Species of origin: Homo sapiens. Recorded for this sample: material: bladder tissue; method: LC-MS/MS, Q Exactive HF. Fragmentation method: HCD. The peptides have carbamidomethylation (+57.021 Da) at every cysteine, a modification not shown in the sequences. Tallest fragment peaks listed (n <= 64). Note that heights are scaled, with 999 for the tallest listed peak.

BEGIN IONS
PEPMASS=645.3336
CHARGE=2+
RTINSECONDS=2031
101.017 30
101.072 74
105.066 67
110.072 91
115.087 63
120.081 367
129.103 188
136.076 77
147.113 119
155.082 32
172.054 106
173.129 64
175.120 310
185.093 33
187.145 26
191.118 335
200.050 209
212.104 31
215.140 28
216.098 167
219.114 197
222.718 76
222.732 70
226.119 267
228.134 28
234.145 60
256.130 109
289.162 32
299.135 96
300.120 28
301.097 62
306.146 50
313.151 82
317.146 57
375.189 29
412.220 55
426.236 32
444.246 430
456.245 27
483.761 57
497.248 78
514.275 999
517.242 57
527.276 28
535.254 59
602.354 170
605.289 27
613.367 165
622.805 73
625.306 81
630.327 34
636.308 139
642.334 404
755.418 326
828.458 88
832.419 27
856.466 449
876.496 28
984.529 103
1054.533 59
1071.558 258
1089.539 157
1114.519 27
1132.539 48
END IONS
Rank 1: AFSQTLQPQNR [99%]
Formula: C55H88N18O18 | Theoretical neutral mass: 1288.6524 Da | Precursor error: +0.2 ppm
What each peak is: 101.072 is immonium Q; 120.081 is immonium F; 175.120 is y1; 187.145 is internal-TL-CO; 191.118 is a2; 215.140 is internal-TL; 216.098 is internal-SQ; 219.114 is b2; 226.119 is internal-QP; 289.162 is y2; 299.135 is internal-SQT-H2O; 306.146 is b3; 317.146 is internal-SQT; 483.761 is y8-H2O++; 497.248 is y4-NH3; 514.275 is y4; 517.242 is b5-H2O; 527.276 is y9-H2O++; 535.254 is b5; 625.306 is y5-NH3; 630.327 is b6-H2O; 642.334 is y5; 755.418 is y6; 856.466 is y7; 984.529 is y8; 1054.533 is y9-NH3; 1071.558 is y9